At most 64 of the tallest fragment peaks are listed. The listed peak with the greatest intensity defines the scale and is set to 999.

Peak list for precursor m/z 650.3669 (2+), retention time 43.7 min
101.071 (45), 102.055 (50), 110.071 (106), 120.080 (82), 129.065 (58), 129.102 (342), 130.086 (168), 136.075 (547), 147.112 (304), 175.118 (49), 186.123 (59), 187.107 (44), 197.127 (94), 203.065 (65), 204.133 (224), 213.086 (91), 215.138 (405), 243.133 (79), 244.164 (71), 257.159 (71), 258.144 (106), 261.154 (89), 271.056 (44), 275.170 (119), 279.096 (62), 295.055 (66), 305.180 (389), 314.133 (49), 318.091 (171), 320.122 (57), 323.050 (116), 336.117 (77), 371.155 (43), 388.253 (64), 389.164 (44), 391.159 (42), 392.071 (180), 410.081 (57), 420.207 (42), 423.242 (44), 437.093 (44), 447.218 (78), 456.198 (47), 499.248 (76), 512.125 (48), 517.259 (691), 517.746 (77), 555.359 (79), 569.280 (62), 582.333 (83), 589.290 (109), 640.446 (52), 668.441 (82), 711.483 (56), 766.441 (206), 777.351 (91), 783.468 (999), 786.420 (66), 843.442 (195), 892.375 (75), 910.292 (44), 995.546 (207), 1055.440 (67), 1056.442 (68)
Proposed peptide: RSIVVIDPDTGK - high, 99%
Mods: none | Formula: C56H98N16O19 | Calculated monoisotopic mass: 1298.7194 Da | Matched intensity: 49% | Backbone bonds with an ion: 7 of 11 | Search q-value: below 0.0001 | Source protein: Periplakin (PPL, A0A671V0I1) | Position in protein: 1658-1669 | Neutral mass: 1298.719 Da
Ion assignments: 147.112 -> y1, 204.133 -> y2, 305.180 -> y3, 420.207 -> y4, 517.259 -> y5, 555.359 -> b5, 668.441 -> b6, 783.468 -> b7, 995.546 -> b9, 129.102 -> y1-H2O, 130.086 -> y1-NH3, 186.123 -> y2-H2O, 187.107 -> y2-NH3, 499.248 -> y5-H2O, 766.441 -> b7-NH3, 640.446 -> a6, 213.086 -> int DP, 314.133 -> int PDT, 371.155 -> int PDTG
Probable second peptide in the scan: EIYDGMAAGENK, charge 2, m/z 649.29; its peaks: 243.133 -> b2, 261.154 -> y2, 447.218 -> y4, 589.290 -> y6, 777.351 -> y8, 892.375 -> y9, 1055.440 -> y10

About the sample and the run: Organism(s): Sparus aurata. The sample: material: skin mucus; treatment: hypoxia. The enzyme used for digestion was trypsin. The mass spectrometer used for acquisition was Q Exactive.